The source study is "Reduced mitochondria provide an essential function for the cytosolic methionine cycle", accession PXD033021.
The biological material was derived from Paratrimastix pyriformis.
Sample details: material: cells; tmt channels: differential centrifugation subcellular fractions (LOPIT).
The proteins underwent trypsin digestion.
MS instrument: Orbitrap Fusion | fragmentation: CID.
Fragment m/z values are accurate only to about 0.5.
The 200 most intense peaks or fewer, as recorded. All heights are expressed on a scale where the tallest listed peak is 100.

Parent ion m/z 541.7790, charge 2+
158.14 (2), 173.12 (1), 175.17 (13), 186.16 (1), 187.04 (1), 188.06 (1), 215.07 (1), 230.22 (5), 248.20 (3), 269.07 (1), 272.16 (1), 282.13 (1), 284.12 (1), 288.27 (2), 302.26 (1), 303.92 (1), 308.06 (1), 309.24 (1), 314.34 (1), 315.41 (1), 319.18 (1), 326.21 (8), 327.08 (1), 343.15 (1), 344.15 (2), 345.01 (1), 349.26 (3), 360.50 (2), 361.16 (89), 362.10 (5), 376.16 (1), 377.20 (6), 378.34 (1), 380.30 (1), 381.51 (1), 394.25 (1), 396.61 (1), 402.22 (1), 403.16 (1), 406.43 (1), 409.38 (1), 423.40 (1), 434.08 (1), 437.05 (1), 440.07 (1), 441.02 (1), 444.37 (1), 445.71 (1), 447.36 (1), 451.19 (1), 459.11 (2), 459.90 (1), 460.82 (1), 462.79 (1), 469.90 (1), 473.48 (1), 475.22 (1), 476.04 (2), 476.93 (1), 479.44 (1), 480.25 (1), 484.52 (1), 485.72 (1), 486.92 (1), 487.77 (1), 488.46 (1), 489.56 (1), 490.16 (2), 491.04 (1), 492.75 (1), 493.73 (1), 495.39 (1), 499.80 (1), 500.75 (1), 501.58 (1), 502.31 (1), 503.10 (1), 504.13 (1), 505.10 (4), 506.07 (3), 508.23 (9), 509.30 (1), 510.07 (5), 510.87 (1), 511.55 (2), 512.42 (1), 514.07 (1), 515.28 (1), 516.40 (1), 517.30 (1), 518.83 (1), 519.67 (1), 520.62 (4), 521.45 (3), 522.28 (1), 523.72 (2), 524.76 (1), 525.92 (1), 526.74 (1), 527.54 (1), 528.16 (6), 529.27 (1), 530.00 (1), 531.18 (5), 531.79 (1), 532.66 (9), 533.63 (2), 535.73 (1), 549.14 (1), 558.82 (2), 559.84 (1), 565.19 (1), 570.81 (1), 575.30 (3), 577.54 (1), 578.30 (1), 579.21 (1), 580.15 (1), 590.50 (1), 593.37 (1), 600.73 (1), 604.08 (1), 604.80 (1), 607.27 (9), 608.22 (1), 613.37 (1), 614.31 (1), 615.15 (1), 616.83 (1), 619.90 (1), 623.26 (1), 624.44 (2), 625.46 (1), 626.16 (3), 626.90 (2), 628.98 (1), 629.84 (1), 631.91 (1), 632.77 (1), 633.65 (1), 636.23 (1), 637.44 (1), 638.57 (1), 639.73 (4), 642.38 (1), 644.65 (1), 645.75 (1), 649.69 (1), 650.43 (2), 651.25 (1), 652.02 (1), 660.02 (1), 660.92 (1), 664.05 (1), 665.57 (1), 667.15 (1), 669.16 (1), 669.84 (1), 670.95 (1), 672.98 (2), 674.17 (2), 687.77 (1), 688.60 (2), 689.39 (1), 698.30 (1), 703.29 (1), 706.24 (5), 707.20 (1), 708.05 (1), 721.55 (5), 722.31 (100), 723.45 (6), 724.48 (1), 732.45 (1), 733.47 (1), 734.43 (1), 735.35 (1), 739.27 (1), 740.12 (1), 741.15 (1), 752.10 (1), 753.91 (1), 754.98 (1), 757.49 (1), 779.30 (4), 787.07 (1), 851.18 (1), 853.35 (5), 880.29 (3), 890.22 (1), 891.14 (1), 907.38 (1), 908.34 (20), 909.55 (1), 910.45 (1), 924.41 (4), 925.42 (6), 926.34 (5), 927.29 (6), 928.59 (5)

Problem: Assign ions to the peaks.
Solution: y1 +R 175.17; y3 +GE 361.16; y5 +VD 575.30; y5++ 288.27; y6 +M 706.24; b1 +[+229.1629]-F 377.20; b2 +M 508.23; b3 +V 607.27; b4 +D 722.31; b5 +G 779.30; b6 +E 908.34; y3-NH3 344.15; y4-NH3 459.11; a1 349.26; prec-H2O++ 532.66; y3 isotope 362.10; b1 isotope 378.34; b2 isotope 509.30; b3 isotope 608.22; y6 isotope 707.20; b4 isotope 723.45

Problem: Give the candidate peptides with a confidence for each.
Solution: [+229.1629]-FMVDGER - 99%

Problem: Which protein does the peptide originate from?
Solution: Small ubiquitin-related modifier (PAPYR_3670, A0ABQ8UM60), residues 17 to 23.

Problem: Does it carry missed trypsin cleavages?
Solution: None present.